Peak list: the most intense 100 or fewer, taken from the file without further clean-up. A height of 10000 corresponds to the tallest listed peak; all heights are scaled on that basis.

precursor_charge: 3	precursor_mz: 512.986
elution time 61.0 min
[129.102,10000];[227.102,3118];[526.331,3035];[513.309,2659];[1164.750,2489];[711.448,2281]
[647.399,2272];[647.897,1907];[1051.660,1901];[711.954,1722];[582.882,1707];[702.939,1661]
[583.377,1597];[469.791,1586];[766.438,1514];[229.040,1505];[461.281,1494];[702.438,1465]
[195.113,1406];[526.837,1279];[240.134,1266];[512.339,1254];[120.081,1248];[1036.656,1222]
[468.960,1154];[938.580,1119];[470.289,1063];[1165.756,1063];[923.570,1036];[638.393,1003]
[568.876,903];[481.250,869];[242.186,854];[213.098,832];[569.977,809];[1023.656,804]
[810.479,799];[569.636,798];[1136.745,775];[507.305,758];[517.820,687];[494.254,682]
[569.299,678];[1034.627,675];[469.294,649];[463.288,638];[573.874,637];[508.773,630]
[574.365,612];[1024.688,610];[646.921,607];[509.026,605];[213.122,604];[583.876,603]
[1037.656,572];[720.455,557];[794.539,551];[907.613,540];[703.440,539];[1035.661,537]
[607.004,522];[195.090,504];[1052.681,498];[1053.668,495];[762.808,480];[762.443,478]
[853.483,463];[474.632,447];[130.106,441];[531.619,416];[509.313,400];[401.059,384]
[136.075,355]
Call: KELLRVAQILKEP - strong
Modified residues: none
Elemental formula: C70H125N19O19
Calculated monoisotopic mass: 1535.9399 Da
Explained intensity: 40%
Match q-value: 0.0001
Protein match: ATP synthase peripheral stalk subunit OSCP, mitochondrial (ATP5PO, P48047)
Protein positions: 60-72
Peak identities:
y(12)³⁺: 470.289
b(8): 938.580
b(8)²⁺: 469.791
b(9): 1051.660
b(9)²⁺: 526.331
b(10): 1164.750
b(10)²⁺: 582.882
b(11)²⁺: 646.921
b(12)²⁺: 711.448
y(2)-H2O: 227.102
b(2)-H2O: 240.134
b(8)-NH3²⁺: 461.281
b(9)-NH3: 1034.627
b(9)-NH3²⁺: 517.820
b(10)-H2O²⁺: 573.874
b(10)-NH3²⁺: 574.365
b(12)-H2O²⁺: 702.438
b(12)-NH3²⁺: 702.939
a(10): 1136.745
parent-NH3³⁺: 507.305
b(9)²⁺+i: 526.837
b(12)-NH3²⁺+i: 703.440
b(12)²⁺+i: 711.954
b(10)+i: 1165.756

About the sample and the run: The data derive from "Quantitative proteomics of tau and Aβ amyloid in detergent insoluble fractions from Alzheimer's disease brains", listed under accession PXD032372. Sample source (organism): Homo sapiens. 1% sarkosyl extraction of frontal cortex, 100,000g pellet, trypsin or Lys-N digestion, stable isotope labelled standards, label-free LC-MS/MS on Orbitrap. Conditions of this sample: material: frontal cortex; clinical group: Alzheimer's disease. The protein sample was treated with Lys-N for digestion. Acquisition details: instrument Orbitrap Eclipse, fragmentation HCD.